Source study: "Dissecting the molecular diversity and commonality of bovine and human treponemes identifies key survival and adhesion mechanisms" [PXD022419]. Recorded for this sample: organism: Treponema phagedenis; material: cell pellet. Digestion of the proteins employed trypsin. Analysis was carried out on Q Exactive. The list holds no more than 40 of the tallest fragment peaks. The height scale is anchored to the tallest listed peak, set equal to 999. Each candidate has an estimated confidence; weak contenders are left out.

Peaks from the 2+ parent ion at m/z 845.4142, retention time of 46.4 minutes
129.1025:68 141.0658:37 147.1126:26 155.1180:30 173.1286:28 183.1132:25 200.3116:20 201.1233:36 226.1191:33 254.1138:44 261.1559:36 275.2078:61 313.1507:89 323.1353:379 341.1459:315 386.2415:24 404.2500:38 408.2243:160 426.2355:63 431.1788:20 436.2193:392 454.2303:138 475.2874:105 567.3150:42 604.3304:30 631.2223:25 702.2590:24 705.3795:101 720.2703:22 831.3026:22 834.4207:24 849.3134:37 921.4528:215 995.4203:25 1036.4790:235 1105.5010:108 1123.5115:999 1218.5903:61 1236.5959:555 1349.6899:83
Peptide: [Gln->pyro-Glu]-QAASLLSDSETEAEKK
Confidence in the match: near certain
Next best: none close
Mods: cyclisation to pyroglutamate on the N-terminus; Chemical formula: C70H116N18O30; Mass error: +2.0 ppm; Intensity explained: 91%; Bonds covered: 13 of 15; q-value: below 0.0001; Source protein: ATPase (FUT82_06450, A0A0B7GTE2); Position in protein: 15-30; Neutral mass: 1688.814 Da
Labelled peaks:
- y10, 1123.5115
- y11, 1236.5959
- b5-H2O, 436.2193
- b4-H2O, 323.1353
- b4, 341.1459
- y9, 1036.4790
- y8, 921.4528
- b5, 454.2303
- y10-H2O, 1105.5010
- y4, 475.2874
- y6, 705.3795
- a4, 313.1507
- y12, 1349.6899
- y1-H2O, 129.1025
- a5, 426.2355
- y11-H2O, 1218.5903
- y2, 275.2078
- b3, 254.1138
- b6, 567.3150
- y3, 404.2500
- internal SL, 201.1233
- a3, 226.1191
- y5, 604.3304
- internal SL-CO, 173.1286
- y1, 147.1126
- internal SL-H2O, 183.1132
- y7, 834.4207
- y3-H2O, 386.2415
- internal ETEA, 431.1788